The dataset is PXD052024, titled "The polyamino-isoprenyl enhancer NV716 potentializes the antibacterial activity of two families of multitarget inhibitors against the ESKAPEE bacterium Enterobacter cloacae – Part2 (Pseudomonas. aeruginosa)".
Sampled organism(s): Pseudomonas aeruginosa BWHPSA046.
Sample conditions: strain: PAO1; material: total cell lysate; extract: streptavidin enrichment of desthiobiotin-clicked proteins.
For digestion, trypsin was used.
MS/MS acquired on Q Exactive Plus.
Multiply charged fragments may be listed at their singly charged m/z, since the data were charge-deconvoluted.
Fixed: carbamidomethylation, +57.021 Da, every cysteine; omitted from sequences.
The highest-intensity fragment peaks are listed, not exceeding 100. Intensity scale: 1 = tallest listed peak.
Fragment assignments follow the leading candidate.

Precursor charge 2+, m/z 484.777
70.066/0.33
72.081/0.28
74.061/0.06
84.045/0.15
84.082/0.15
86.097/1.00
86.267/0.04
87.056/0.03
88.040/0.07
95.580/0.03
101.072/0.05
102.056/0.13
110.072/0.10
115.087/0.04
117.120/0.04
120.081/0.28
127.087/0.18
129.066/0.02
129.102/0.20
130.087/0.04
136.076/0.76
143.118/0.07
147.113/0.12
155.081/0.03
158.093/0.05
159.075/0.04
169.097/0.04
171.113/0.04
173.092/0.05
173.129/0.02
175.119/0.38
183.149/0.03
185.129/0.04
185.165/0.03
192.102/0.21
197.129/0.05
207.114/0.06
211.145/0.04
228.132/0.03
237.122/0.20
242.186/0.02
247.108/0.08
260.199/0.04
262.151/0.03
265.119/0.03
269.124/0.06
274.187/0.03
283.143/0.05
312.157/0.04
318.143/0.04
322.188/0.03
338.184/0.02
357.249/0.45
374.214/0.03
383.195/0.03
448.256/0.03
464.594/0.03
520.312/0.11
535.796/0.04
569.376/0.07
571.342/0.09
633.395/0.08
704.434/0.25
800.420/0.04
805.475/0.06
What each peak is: 147.113 [y1]; 260.199 [y2]; 357.249 [y3]; 520.312 [y4]; 633.395 [y5]; 704.434 [y6]; 805.475 [y7]; 265.119 [b2]; 129.102 [y1-H2O]; 130.087 [y1-NH3]; 242.186 [y2-H2O]; 247.108 [b2-H2O]; 318.143 [b3-H2O]; 237.122 [a2]; 155.081 [int(TA-H2O)]; 173.092 [int(TA)]; 183.149 [int(PI-CO)]; 185.129 [int(AL)]; 211.145 [int(PI)]; 70.066 [imm. P]; 74.061 [imm. T]; 84.082 [imm. K-NH3]; 86.097 [imm. L/I]; 136.076 [imm. Y]
Peptide candidates:
- YTALYPIK, 99%
Modified residues: none
Formula: C48H73N9O12
Calculated monoisotopic mass: 967.5379 Da
Intensity explained: 58%
Bond coverage: 7 of 7
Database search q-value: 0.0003
Precursor neutral mass: 967.539 Da
Order not shown by the fragments: none